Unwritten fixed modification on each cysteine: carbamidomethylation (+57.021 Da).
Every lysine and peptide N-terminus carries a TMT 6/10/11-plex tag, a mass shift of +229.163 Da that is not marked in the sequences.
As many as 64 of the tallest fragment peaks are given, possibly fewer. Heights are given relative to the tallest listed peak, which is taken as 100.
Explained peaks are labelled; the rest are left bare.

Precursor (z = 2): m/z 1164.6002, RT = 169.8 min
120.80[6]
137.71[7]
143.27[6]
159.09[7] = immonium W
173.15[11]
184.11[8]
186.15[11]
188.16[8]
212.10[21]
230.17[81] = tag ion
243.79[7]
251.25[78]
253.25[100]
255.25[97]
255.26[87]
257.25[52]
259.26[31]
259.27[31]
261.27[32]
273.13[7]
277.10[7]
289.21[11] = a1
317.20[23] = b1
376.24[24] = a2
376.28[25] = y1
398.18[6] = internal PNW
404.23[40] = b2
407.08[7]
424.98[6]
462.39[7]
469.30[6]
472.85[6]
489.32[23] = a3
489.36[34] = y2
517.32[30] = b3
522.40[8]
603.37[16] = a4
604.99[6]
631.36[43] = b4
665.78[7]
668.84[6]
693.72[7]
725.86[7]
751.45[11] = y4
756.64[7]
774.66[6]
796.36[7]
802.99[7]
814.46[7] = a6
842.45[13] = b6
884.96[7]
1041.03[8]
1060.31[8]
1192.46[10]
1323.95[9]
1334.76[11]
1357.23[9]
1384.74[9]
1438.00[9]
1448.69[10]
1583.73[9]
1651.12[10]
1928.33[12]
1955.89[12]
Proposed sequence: SSLNPNWGETFDFDLK (prob. 0.99)
Mods: only the fixed ones | Molecular formula: C101[13C]8H160N22[15N]2O32 | Calculated monoisotopic mass: 2327.1840 Da | Precursor mass error: +0.8 ppm | Backbone bonds with an ion: 8 of 15 | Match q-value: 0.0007 | Protein match: C2 domain-containing protein (MGAL_10B020793, A0A8B6DMF0) | Residues: 43-58 | Organism: Mytilus galloprovincialis | Precursor neutral mass: 2327.186 Da | Order not shown by the fragments: P5-N6, W7-D12, F13-D14

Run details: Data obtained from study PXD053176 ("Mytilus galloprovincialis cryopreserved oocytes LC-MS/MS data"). The sample analysed here came from Mytilus galloprovincialis. Experimental condition: material: oocytes; multiplexed conditions: seawater control, DMSO 1.5 M, ethylene glycol 1.5 M, each cryoprotectant with flash freezing or monitored slow freezing; fraction: 5. The digestion used trypsin. The mass spectrometer used for acquisition was LTQ Orbitrap Elite.